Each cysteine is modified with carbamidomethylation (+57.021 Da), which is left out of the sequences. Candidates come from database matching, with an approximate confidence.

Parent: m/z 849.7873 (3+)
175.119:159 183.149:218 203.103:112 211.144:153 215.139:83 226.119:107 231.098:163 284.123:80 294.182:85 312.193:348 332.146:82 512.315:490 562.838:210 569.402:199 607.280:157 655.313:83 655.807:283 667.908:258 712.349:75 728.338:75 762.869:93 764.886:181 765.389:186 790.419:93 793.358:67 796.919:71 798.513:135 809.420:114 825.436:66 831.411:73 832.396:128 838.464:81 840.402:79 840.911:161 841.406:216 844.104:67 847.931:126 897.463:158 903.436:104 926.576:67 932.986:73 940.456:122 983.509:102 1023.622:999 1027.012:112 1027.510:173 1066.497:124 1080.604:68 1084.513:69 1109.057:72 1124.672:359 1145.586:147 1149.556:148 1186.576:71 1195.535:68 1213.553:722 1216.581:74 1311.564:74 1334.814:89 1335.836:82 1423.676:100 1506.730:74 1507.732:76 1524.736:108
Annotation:
183.149,internal PI-CO
211.144,internal PI
215.139,internal IT
226.119,internal PQ
284.123,internal GEP
294.182,internal PIT-H2O
312.193,internal PIT
512.315,y9++
562.838,y10++
569.402,y5
607.280,b12++
655.807,b13++
667.908,y12++
712.349,b7
762.869,b15++
798.513,y7
825.436,b8
844.104,precursor-NH3+++
926.576,y8
940.456,b9
1023.622,y9
1066.497,b11-H2O
1084.513,b11
1124.672,y10
1149.556,b12-CH4SO
1195.535,b12-H2O
1213.553,b12
1334.814,y12
1423.676,b14
1506.730,b15-H2O
1507.732,b15-H2O isotope
1524.736,b15
First choice: TGLVM[+15.9949]HGLDSGEPITPQTQPVLLK
Est. probability: 98%
Calculated mass: 2546.3414 Da
Error: -0.5 ppm
Intensity explained: 64%
Bond coverage: 11 of 23

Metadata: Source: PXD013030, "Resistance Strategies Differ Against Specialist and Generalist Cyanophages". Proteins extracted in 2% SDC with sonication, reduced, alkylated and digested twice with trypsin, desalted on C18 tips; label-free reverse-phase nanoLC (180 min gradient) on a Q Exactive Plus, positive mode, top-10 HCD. Recorded for this sample: organism: Synechococcus; treatment: cyanophage infection. Digestion: trypsin. These are HCD spectra.